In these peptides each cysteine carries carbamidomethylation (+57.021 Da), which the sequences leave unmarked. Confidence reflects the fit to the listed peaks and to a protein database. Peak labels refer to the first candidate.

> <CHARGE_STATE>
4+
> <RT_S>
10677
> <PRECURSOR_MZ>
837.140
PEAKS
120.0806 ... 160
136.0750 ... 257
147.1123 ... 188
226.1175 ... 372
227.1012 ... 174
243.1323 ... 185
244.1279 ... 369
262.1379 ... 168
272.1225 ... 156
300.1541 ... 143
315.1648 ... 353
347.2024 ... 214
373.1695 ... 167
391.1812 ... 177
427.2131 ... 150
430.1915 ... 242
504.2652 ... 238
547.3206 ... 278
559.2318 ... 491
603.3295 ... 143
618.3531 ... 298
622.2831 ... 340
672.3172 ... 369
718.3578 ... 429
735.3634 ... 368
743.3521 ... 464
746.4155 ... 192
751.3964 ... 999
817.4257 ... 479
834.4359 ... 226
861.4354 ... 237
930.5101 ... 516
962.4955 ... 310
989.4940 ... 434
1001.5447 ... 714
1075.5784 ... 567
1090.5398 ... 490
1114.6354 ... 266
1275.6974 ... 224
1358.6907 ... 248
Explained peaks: y(3) at 347.2024 | y(5) at 547.3206 | y(6) at 618.3531 | y(7) at 746.4155 | y(8) at 861.4354 | y(10) at 989.4940 | b(2) at 243.1323 | b(4)-H2O at 427.2131 | internal AAE at 272.1225 | immonium Y at 136.0750
Sequence: LETTWMTAVGLSEMAAEAAYQ[Deamidated]TGADQASITAR (confidence 0.60); or LETTWMTAVGLSEMAAEAAYQTGADQASITAR with an M+1 precursor (confidence 0.30)
Precursor neutral mass: 3344.531 Da

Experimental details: The sample material stems from Homo sapiens. Sample conditions: run type: fraction series; strain: HEK293; material: cells; dose: 1 mg peptide; fraction: 01. Digest: trypsin. For these spectra the fragmentation method was HCD.